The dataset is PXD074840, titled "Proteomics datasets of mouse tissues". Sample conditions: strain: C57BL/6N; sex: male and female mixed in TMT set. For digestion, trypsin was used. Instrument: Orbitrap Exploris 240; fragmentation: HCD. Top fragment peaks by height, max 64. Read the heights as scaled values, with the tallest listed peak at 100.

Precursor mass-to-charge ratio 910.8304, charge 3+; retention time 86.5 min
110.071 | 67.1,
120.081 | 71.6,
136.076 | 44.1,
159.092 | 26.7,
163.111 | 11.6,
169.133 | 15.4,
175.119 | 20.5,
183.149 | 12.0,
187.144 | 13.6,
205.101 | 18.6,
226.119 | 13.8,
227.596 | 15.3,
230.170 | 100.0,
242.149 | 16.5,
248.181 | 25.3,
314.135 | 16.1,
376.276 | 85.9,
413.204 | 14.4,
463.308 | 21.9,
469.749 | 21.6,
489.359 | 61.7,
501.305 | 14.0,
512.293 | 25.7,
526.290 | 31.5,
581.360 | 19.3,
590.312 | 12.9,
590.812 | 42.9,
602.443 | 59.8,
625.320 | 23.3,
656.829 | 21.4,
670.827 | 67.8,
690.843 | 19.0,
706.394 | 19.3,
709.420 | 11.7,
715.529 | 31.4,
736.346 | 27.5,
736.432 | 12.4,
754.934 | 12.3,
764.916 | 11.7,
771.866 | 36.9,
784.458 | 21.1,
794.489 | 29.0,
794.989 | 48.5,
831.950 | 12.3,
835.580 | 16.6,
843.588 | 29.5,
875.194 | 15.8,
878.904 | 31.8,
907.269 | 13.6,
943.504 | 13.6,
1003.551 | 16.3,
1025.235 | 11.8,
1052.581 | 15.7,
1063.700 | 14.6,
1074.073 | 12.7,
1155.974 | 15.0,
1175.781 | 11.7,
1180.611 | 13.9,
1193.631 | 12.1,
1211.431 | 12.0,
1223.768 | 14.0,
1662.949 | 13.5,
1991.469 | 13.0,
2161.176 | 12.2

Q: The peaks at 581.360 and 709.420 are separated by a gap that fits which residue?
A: The peaks are 128.060 apart, matching glutamine (Q) with residue mass 128.059.

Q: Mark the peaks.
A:
y1 +K(+229.16) 376.276
y2 +L 489.359
y3 +L 602.443
y4 +I 715.529
y5 +Q 843.588
b3 +(+229.16)-TLH 581.360
b4 +Q 709.420
b7++ +GDG 469.749
b8++ +L 526.290
b9 +E 1180.611
b9++ 590.812
b10++ +C(+57.02) 670.827
b11++ +M 736.346
b12++ +A 771.866
y12-NH3++ 831.950
b14-H2O++ 878.904
IQ internal 242.149
immonium H 110.071
intact tag 230.170

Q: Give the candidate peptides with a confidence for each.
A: {"(+229.16)-TLHQGDGLEC(+57.02)MAMTIQILLK(+229.16)": "firm"}

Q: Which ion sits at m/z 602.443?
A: Ion: y3. m/z: 602.443. Corresponds to the last 3 residues (LLK), charge 1+.

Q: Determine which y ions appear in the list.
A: y1, y2, y3, y4 and y5.

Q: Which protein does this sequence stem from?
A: Coatomer subunit epsilon (Cope, O89079), residues 139 to 158.

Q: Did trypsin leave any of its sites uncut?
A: There are none.